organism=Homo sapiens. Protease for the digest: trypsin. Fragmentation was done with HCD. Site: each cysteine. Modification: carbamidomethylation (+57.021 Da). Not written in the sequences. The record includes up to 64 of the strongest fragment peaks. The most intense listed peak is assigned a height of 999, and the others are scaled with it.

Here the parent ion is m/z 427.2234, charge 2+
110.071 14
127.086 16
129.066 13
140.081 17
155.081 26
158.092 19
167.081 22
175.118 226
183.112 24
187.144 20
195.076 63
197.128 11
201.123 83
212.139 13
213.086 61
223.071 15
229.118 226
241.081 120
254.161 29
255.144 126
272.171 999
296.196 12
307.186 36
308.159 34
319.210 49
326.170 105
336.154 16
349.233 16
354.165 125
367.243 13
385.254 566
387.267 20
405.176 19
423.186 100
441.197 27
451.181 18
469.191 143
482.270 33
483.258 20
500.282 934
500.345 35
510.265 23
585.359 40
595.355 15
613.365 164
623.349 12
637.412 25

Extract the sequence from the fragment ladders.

The 2+ precursor at m/z 427.2234 corresponds to a neutral mass of 852.432 Da.

The y ladder begins at 19.018 (water plus a proton) and is read from the C-terminus:
y1 175.118: +156.100 = R
y2 272.171: +97.053 = P
y3 385.254: +113.083 = L/I
y4 500.282: +115.028 = D
y5 613.365: +113.083 = L/I
From: last y ion; to: whole peptide (MH+); difference: 240.07 = an unread stretch

b-ion ladder, read starting at the N-terminus, from a single proton (1.007):
b? 241.081: +240.074 = an unread stretch
b? 354.165: +113.084 = L/I
b? 469.191: +115.026 = D
Gap from the last b ion to MH+ - H2O: 366.24 = an unread stretch

These singly charged ions give only part of the sequence: (240.074 Da)LDLPR. I and L are not distinguished.

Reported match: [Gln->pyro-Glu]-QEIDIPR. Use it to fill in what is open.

- [Gln->pyro-Glu]-QE: calculated 240.075, observed 240.074
Total: 852.434 Da calculated, 852.432 Da from the precursor.

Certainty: almost certain
Annotated peaks:
272.171: y2
500.282: y4
385.254: y3
175.118: y1
229.118: internal-ID
613.365: y5
469.191: b4
255.144: y2-NH3
354.165: b3
241.081: b2
326.170: a3
201.123: internal-ID-CO
213.086: a2
307.186: y5++
482.270: y4-H2O
254.161: y2-H2O
441.197: a4
483.258: y4-NH3
158.092: y1-NH3
451.181: b4-H2O
336.154: b3-H2O
223.071: b2-H2O
595.355: y5-H2O
367.243: y3-H2O